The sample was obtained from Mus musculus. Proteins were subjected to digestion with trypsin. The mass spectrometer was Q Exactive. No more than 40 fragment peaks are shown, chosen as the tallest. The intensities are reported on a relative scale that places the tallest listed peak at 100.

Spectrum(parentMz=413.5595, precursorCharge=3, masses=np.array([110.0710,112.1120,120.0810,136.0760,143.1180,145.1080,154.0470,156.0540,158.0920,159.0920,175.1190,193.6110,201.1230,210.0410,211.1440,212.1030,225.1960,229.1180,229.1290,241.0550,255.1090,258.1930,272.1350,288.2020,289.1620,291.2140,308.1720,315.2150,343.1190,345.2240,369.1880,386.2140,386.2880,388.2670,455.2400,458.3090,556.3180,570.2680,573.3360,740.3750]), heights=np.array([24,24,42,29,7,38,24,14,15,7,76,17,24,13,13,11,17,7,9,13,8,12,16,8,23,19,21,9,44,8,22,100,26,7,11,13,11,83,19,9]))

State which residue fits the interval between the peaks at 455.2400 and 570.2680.
Between the peaks lies a gap of 115.0280, matching aspartate (D), for which the residue mass is 115.0269.

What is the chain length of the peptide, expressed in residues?
9 residues.

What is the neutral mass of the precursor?
Applying (m/z − 1.00728) × 3 yields 1237.657 Da.

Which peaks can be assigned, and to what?
175.12 (y_1), 289.16 (y_2), 386.21 (y_3), 193.61 (y_3++), 556.32 (y_5), 308.17 (b_1), 455.24 (b_2), 570.27 (b_3), 740.38 (b_5), 158.09 (y_1-NH3), 272.14 (y_2-NH3), 369.19 (y_3-NH3), 201.12 (int DL-CO), 211.14 (int LP), 212.10 (int PN), 229.12 (int DL), 120.08 (immonium F), 136.08 (immonium Y), 145.11 (tag ion)

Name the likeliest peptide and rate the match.
(itraq4)-YFDLGLPNR (99%)

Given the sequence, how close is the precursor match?
Calculated m/z: 413.5598; error: -0.8 ppm.